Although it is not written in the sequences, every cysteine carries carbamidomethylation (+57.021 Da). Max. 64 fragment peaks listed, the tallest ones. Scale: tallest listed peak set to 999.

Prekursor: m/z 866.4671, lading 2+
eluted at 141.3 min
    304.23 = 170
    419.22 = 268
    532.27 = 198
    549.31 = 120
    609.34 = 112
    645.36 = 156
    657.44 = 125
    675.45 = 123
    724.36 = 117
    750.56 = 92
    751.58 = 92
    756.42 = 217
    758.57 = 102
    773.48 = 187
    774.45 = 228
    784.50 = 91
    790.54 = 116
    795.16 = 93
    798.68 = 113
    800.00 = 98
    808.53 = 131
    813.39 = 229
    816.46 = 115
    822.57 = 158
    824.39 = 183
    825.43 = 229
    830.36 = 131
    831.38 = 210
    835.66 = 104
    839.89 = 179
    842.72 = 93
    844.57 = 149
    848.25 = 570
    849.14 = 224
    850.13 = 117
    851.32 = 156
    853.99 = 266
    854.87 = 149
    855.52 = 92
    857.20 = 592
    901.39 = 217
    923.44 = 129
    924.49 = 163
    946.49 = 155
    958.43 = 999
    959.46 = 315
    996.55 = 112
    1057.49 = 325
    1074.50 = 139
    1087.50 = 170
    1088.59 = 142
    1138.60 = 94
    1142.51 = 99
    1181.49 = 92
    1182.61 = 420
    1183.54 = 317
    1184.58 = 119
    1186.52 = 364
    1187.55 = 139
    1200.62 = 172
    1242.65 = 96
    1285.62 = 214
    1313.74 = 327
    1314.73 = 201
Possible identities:
  IFSVVEVGQQLIDER (99%)
PTMs: none | Elemental formula: C77H126N20O25 | Theoretical neutral mass: 1730.9203 Da | Cleavages seen: 10 of 14 | Protein match: Spectrin beta chain (CGI_10013845, K1QFR9) | Taxon: Magallana gigas | Observed mass: 1730.920 Da | Order taken from the database: I1-V4, E14-R15
Peaks accounted for: 304.23 (y2); 419.22 (y3 or a4); 532.27 (y4); 645.36 (y5); 675.45 (b6); 756.42 (b7-H2O); 773.48 (y6); 774.45 (b7); 813.39 (b8-H2O); 831.38 (b8); 857.20 (precursor-H2O²⁺); 901.39 (y7); 958.43 (y8); 1057.49 (y9); 1087.50 (b10); 1088.59 (b10 iso1); 1182.61 (b11-H2O); 1183.54 (b11-H2O iso1); 1186.52 (y10); 1187.55 (y10 iso1); 1200.62 (b11); 1285.62 (y11); 1313.74 (b12); 1314.73 (b12 iso1)

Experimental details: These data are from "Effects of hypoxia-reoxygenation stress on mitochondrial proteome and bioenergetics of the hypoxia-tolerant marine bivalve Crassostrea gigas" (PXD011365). Origin (species): Magallana gigas. Experimental condition: material: gill mitochondria; extract: phosphoprotein-enriched mitochondrial proteins. The protease here was trypsin. Note that fragmentation was by CID. Expect fragment mass errors of up to 0.5 m/z.